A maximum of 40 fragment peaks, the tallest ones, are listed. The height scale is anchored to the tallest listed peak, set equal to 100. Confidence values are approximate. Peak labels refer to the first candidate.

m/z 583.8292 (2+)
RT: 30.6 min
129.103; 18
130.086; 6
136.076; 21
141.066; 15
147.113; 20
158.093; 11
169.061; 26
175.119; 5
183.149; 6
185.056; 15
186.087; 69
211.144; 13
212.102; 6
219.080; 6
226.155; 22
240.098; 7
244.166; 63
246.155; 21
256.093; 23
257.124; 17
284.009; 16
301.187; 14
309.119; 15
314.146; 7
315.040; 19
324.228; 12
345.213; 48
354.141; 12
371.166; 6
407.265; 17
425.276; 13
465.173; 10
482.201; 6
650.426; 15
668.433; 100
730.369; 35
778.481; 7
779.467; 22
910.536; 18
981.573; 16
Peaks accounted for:
  147.113 y(1)
  244.166 y(2)
  345.213 y(3)
  668.433 y(6)
  910.536 y(8)
  981.573 y(9)
  186.087 b(2)
  257.124 b(3)
  371.166 b(4)
  129.103 y(1)-H2O
  130.086 y(1)-NH3
  226.155 y(2)-H2O
  650.426 y(6)-H2O
  778.481 y(7)-H2O
  779.467 y(7)-NH3
  169.061 b(2)-NH3
  240.098 b(3)-NH3
  354.141 b(4)-NH3
  482.201 b(5)-NH3
  158.093 a(2)
  183.149 internal-PL-CO
  211.144 internal-PL
  314.146 internal-ANQ
  324.228 internal-PLL
  425.276 internal-PLLT
Interpretation: ANANQPLLTPK [0.99]
Elemental formula: C51H87N15O16; Theoretical neutral mass: 1165.6455 Da; Cleavages seen: 7 of 10; Order taken from the database: A1-N2, P6-L8

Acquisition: Material from Homo sapiens was analysed. The protease used was trypsin. Peptide fragmentation: HCD.